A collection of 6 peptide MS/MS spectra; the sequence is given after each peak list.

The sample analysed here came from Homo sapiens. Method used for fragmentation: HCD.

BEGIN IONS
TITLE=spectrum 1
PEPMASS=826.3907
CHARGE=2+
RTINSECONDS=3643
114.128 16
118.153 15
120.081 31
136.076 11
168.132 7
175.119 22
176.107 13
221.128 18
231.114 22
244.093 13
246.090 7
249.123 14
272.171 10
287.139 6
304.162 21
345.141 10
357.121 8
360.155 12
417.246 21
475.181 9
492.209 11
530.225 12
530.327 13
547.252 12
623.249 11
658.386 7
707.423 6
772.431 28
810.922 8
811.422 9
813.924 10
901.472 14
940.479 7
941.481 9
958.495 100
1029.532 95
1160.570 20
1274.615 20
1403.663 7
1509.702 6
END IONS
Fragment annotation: F immonium 120.081, y1 175.119, a2 221.128, b2-18 231.114, internal-EN 244.093, internal-NM 246.090, b2 249.123, y2-17 287.139, y2 304.162, internal-TEN 345.141, b3-18 360.155, y3 417.246, b4-17 475.181, b4 492.209, y4 530.327, b5 623.249, y5 658.386, y6 772.431, y7 901.472, y8-18 940.479, y8 958.495, y9 1029.532, y10 1160.570, y11 1274.615, y12 1403.663
Ranked matches:
  FTENMAGENQLLER - almost certain, 99%
Molecular formula: C69H110N20O25S
Precursor neutral mass: 1650.767 Da
Stretches of unproven order: F1-T2

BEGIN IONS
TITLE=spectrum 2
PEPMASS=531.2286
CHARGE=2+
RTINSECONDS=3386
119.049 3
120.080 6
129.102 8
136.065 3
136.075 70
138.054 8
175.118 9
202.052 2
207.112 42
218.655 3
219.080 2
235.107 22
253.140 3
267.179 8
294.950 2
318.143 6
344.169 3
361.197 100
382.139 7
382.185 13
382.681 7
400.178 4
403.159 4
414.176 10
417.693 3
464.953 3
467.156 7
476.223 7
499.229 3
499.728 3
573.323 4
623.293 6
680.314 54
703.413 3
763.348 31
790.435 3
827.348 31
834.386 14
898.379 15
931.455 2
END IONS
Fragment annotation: F immonium 120.080, Y immonium 136.075, y1 175.118, a2 207.112, internal-AM[+15.9949] 219.080, b2 235.107, b3-64 318.143, y2-17 344.169, y2 361.197, b3 382.139, y6^2 414.176, internal-M[+15.9949]GFD 467.156, y3 476.223, precursor-64^2 499.229, y4 623.293, y5 680.314, y6-64 763.348, y6 827.348, y7-64 834.386, y7 898.379
Ranked matches:
  YAM[+15.9949]GFDWR - almost certain, 99%
Molecular formula: C49H64N12O13S
Precursor neutral mass: 1060.443 Da
Stretches of unproven order: none

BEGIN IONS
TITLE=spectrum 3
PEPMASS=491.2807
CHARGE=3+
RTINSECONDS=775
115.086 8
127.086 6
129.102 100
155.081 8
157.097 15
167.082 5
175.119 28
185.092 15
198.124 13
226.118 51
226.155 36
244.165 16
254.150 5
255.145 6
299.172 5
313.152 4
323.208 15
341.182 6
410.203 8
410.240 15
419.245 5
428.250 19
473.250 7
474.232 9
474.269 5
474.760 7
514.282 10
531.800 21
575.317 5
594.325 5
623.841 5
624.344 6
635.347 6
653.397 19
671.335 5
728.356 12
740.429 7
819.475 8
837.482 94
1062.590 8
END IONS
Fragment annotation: y1-18 129.102, y3-18^2 157.097, internal-PS-18 167.082, internal-PS 185.092, internal-PQ-28 198.124, internal-PQ 226.118, b2 226.155, y2 244.165, b5^2 254.150, internal-SPQ 313.152, b3 323.208, internal-PSPQ 410.203, b4 410.240, y8^2 419.245, y4 428.250, y9-18^2 474.269, y9-17^2 474.760, b10-17^2 514.282, y10^2 531.800, y11^2 575.317, internal-PSPKPS 594.325, y12^2 623.841, y12^2 iso1 624.344, b6 635.347, y6 653.397, y7 740.429, y8-18 819.475, y8 837.482, y10 1062.590
Ranked matches:
  PKPSPQPSPKPSPK - almost certain, 99%
Molecular formula: C67H110N18O19
Precursor neutral mass: 1470.820 Da
Stretches of unproven order: P1-K2, P9-K10, P11-S12, P13-K14

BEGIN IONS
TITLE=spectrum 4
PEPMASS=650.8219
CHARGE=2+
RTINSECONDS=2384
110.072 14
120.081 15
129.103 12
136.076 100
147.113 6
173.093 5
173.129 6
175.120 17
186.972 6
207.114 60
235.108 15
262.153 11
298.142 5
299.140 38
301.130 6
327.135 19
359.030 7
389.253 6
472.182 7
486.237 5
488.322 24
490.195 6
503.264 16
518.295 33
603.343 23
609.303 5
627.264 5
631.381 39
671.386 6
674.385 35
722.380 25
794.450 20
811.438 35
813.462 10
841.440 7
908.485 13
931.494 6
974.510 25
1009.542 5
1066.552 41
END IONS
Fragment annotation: H immonium 110.072, Y immonium 136.076, y1 175.120, y2 262.153, a2 299.140, internal-YH 301.130, b2 327.135, b3-18 472.182, y4 488.322, b3 490.195, y5 603.343, b4 627.264, y6 674.385, y7 811.438, y8 974.510
Ranked matches:
  YYYHADLLSR - almost certain, 99%
Molecular formula: C61H85N15O17
Precursor neutral mass: 1299.629 Da
Stretches of unproven order: none

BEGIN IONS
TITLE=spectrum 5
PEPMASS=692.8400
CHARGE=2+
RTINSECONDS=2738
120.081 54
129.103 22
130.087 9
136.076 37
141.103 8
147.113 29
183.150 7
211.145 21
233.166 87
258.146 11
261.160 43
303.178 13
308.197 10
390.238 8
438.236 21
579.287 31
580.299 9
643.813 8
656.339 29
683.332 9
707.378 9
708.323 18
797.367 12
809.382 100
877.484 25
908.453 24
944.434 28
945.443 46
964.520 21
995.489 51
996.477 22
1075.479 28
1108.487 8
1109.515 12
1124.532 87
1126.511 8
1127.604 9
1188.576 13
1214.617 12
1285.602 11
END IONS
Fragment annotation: F immonium 120.081, a2 233.166, b2 261.160, y2 303.178, y4 579.287, y5 708.323, y6 809.382, y7 908.453, y8 995.489, y9 1124.532
Ranked matches:
  FLESVTEFEQR - highly likely, 90%
Molecular formula: C62H93N15O21
Precursor neutral mass: 1383.665 Da
Stretches of unproven order: F1-L2, F8-E9, Q10-R11

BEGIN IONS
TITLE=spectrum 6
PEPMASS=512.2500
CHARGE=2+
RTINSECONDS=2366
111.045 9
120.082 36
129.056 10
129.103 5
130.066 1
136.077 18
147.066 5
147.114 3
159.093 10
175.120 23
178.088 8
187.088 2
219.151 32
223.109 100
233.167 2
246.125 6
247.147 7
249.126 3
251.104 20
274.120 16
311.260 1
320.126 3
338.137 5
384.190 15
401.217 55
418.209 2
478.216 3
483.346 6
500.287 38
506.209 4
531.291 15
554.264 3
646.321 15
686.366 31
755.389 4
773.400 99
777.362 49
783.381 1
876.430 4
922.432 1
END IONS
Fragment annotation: Y immonium 136.077, W immonium 159.093, y1 175.120, a2 223.109, internal-SW-28 246.125, b2 251.104, internal-SW 274.120, b3-18 320.126, b3 338.137, y3-17 384.190, y3 401.217, y4 500.287, b4-18 506.209, y5 686.366, y6-18 755.389, y6 773.400
Ranked matches:
  SYSWVPER - highly likely, 90%
Molecular formula: C47H66N12O14
Precursor neutral mass: 1022.485 Da
Stretches of unproven order: S1-Y2, P6-E7